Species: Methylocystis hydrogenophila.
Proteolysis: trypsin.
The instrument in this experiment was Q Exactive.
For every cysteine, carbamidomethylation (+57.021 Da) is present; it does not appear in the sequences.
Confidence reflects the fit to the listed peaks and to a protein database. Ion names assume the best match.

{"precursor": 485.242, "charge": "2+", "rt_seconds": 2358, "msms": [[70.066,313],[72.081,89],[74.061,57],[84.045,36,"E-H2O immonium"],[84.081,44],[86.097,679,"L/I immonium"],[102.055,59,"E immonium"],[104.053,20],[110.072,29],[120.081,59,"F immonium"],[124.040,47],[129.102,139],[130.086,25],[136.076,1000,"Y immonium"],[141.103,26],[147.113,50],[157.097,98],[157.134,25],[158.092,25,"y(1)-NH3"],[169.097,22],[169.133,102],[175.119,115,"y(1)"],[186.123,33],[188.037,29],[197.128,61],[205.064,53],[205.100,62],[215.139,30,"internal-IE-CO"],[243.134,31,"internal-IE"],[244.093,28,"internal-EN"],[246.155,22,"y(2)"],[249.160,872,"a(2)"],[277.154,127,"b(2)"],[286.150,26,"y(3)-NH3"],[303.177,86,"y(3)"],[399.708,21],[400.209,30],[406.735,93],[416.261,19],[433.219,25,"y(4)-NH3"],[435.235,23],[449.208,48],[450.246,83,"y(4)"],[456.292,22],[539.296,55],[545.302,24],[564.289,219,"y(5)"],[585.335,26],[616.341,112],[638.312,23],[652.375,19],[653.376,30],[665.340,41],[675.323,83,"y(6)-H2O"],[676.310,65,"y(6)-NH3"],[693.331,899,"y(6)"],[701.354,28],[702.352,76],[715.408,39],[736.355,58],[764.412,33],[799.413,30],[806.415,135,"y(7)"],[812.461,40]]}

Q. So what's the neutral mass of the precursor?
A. 968.469 Da, found by subtracting 1.00728 from the m/z and multiplying the difference by 2.

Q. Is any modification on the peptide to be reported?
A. The answer is no.

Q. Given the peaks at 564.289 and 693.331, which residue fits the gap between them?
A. Here the gap is 129.042, a match for glutamate (E) with its residue mass of 129.043.

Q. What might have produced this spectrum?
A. YIENFGAR (prob. 0.99)

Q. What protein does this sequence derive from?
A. Phosphoglucomutase (LMG27198_27410, A0A9W6GVF2, Methylocystis echinoides), residues 168 to 175; the same sequence is also encoded elsewhere (other genes: 2).

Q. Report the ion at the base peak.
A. The signal at m/z 136.076 is annotated Y immonium: the immonium ion of tyrosine.

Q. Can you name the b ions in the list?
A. b2.